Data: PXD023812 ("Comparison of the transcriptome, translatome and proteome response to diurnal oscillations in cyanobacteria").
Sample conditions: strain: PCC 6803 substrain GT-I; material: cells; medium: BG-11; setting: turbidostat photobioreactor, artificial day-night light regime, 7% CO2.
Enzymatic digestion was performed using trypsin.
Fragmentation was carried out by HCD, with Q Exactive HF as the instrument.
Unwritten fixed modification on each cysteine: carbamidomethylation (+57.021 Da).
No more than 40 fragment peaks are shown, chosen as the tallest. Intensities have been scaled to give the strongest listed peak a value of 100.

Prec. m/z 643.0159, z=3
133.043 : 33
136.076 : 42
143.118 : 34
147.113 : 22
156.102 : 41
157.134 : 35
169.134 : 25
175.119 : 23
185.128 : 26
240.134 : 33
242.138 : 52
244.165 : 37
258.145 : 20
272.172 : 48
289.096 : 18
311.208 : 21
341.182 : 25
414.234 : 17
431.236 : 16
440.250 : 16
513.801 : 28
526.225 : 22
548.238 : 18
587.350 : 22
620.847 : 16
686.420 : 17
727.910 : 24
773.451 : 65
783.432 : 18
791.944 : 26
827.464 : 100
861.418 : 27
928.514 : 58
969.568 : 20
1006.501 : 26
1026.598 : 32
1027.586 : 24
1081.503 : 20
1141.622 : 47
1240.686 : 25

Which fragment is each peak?
C(cam) immonium 133.04, y1 147.11, a2 157.13, b2 185.13, y2 244.17, internal GPVS 341.18, y10^2 513.80, y5 587.35, y12^2 620.85, y6 686.42, y14^2 727.91, y7 773.45, y15-NH3^2 783.43, y15^2 791.94, y9 969.57, y10 1026.60, y11 1141.62, y12 1240.69

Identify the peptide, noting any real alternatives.
LACQTLVN[Deamidated]GPVSVNTKPK
Conf.: very high, 99%

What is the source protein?
Hydrogenase component (ssl3044, P74283), residues 81 to 98.

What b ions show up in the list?
b2.

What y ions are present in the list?
y1, y2, y5, y6, y7, y9, y10, y11, y12, y14 and y15.

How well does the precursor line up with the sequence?
The calculated m/z equals 643.0154; accordingly, the error equals +0.7 ppm.